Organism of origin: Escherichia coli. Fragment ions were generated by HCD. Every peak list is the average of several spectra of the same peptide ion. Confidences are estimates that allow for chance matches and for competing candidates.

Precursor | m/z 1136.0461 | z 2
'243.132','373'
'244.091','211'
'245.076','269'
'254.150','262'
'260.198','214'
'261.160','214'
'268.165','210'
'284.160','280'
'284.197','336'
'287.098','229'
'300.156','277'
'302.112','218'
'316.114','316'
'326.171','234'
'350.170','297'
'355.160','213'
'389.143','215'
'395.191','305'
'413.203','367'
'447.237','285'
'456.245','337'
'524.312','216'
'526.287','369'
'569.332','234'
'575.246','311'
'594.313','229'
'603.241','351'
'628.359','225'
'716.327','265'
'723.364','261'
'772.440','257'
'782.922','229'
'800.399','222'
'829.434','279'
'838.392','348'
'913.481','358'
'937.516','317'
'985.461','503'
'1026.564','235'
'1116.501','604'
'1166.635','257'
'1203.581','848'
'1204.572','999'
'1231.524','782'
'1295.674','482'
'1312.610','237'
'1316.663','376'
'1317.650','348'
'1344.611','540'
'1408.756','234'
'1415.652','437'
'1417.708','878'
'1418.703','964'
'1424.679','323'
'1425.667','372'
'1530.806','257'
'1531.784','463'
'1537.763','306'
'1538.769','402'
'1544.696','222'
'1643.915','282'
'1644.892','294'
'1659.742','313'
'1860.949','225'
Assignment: IDGN[+0.9840]YGIILEVN[+0.9840]C[+57.0215]QTDFVAK - weak
Matched peaks:
ion	m/z
y12+	1424.679
y13+	1537.763
b6-H2O+	603.241
b7-H2O+	716.327
b8-H2O+	829.434
y12+ iso1	1425.667
y13+ iso1	1538.769